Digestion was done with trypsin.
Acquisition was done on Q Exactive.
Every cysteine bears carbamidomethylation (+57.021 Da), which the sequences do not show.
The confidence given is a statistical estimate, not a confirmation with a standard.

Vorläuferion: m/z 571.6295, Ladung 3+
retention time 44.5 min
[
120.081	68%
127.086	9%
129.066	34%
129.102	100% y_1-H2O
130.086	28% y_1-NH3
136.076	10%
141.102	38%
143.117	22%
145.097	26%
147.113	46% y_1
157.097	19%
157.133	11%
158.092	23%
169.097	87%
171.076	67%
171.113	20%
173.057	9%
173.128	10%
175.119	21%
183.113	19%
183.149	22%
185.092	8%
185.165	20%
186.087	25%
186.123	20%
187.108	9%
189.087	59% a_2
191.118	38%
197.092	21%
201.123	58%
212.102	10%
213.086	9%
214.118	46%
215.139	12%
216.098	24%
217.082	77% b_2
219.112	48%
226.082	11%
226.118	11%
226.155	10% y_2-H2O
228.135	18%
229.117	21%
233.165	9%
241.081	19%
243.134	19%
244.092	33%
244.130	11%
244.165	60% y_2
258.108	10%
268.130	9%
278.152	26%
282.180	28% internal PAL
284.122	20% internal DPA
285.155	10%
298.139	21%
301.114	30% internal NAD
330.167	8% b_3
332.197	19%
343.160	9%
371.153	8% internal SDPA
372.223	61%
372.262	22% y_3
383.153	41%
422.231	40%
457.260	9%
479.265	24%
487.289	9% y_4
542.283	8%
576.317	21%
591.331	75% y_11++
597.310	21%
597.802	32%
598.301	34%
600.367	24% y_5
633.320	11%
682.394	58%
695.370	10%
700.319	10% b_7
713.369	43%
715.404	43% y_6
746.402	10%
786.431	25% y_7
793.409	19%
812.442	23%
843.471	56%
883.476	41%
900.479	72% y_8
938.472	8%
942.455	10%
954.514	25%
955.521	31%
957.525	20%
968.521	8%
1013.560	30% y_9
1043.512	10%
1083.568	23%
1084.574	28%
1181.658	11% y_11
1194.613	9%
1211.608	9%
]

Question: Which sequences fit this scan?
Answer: TDLSDPALNADLDKPK (confident)
Another precursor seems to contribute: VNEGVQEAAVHNALMK, charge 3, m/z 570.63; its peaks: b_2 214.118, y_2 278.152, b_3 343.160, y_5 576.317, y_7 812.442, y_9 954.514, y_10 1083.568